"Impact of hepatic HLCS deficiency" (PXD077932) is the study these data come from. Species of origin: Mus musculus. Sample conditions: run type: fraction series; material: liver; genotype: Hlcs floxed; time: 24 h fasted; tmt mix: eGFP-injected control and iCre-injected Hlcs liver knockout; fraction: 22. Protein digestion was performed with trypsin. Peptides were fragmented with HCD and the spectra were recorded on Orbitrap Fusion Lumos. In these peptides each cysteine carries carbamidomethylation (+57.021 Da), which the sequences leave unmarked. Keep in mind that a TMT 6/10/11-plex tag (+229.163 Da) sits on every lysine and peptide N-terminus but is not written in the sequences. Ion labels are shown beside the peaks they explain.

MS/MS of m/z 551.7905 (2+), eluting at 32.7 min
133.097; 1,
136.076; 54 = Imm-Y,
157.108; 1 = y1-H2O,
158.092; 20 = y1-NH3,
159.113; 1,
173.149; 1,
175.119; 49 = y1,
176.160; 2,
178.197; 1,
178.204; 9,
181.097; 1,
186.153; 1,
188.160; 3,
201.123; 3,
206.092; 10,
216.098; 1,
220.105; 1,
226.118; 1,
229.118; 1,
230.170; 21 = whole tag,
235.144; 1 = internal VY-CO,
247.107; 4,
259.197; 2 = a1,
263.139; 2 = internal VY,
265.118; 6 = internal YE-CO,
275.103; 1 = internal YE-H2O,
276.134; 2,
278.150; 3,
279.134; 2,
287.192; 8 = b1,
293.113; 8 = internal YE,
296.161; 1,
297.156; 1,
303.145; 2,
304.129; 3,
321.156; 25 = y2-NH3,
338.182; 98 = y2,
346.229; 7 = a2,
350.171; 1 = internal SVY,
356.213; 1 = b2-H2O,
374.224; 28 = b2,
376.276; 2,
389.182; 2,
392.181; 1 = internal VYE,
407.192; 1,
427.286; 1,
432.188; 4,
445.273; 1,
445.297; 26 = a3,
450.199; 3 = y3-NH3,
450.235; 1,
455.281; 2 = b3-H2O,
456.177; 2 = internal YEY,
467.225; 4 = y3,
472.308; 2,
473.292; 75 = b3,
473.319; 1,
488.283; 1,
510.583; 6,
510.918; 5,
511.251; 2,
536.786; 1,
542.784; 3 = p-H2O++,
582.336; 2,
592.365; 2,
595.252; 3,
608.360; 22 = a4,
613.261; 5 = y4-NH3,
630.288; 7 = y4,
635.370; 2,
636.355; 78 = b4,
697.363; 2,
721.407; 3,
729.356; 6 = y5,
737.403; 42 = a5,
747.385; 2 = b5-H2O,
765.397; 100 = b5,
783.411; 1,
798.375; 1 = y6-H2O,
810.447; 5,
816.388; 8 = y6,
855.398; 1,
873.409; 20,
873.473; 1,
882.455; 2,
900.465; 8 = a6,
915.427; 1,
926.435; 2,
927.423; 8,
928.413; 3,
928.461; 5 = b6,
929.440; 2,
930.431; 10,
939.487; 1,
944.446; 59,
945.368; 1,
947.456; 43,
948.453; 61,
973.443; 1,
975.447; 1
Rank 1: GSVYEYR (prob. 0.99)
Modified residues: only the fixed ones
Monoisotopic mass: 1101.5658 Da
Mass error: +0.6 ppm
Matched intensity: 69%
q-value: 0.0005
Source protein: 5-oxoprolinase (Oplah, Q8K010)
Location: 1276-1282
Observed mass: 1101.566 Da
Stretches of unproven order: none